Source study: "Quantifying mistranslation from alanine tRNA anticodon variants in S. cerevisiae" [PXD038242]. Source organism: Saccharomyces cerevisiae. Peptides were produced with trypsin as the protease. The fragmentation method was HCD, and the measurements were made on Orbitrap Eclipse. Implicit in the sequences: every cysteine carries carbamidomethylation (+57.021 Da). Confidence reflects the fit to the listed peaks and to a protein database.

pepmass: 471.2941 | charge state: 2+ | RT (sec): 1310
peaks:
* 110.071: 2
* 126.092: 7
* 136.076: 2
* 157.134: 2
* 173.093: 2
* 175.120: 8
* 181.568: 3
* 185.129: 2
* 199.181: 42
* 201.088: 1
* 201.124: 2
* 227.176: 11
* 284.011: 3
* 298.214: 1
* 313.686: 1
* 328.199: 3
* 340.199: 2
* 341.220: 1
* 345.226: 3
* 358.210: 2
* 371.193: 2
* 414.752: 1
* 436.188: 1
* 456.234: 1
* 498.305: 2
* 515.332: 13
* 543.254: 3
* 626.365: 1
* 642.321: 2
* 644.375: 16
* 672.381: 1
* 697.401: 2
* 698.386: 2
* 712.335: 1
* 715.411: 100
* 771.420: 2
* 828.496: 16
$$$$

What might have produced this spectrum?
IIAEK[Acetyl]K[Acetyl]R
Chance of being right: 90%

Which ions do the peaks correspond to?
715.41 (y5); 199.18 (a2); 828.50 (y6); 644.38 (y4); 515.33 (y3); 227.18 (b2); 175.12 (y1); 126.09 (imm. K(ac)-NH3); 328.20 (y2-NH3); 345.23 (y2); 173.09 (internal AE-CO); 698.39 (y5-NH3); 498.31 (y3-NH3); 371.19 (internal AEK[Acetyl]); 157.13 (internal IA-CO); 358.21 (y5^2); 185.13 (internal IA); 697.40 (y5-H2O); 626.37 (y4-H2O); 201.09 (internal AE); 414.75 (y6^2); 298.21 (b3); 313.69 (y4-H2O^2); 341.22 (internal K[Acetyl]K[Acetyl])

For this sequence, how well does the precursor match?
The theoretical m/z is 471.2926, which gives an error of +3.3 ppm.

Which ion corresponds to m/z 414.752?
Ion: y6^2. m/z: 414.752. Corresponds to the last 6 residues (IAEKKR), charge 2+.

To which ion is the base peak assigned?
Identity of m/z 715.411: y5 - the last 5 residues (AEKKR), charge 1+.

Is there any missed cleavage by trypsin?
Zero.